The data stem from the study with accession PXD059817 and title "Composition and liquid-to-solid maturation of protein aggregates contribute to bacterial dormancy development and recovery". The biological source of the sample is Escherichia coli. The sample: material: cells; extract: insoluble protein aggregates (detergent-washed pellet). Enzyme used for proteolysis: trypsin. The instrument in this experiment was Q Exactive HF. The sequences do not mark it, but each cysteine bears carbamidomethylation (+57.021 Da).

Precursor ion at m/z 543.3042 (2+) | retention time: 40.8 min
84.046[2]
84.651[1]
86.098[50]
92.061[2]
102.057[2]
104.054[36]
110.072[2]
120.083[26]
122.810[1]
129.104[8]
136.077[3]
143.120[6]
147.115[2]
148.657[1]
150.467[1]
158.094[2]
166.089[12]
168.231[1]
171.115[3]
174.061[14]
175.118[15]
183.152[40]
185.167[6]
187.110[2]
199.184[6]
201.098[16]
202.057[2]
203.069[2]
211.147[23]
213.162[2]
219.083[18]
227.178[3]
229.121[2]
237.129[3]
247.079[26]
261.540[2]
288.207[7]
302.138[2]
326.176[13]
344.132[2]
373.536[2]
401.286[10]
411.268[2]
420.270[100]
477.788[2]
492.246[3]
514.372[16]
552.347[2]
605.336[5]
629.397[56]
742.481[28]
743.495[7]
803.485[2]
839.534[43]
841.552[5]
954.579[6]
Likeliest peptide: MDPLDILIR
Estimated confidence: 99%
Lower-ranked matches: n/a
Precursor error: -1.1 ppm; Bond coverage: 8 of 8; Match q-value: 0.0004; Organism: Escherichia coli; Order not fixed by the main ion series: none
Matched peaks: 86.10 (immonium L/I) | 104.05 (immonium M) | 158.09 (y1-NH3) | 175.12 (y1) | 219.08 (a2) | 247.08 (b2) | 288.21 (y2) | 344.13 (b3) | 401.29 (y3) | 411.27 (y7-H2O²⁺) | 420.27 (y7²⁺) | 477.79 (y8²⁺) | 514.37 (y4) | 629.40 (y5) | 742.48 (y6) | 839.53 (y7) | 954.58 (y8)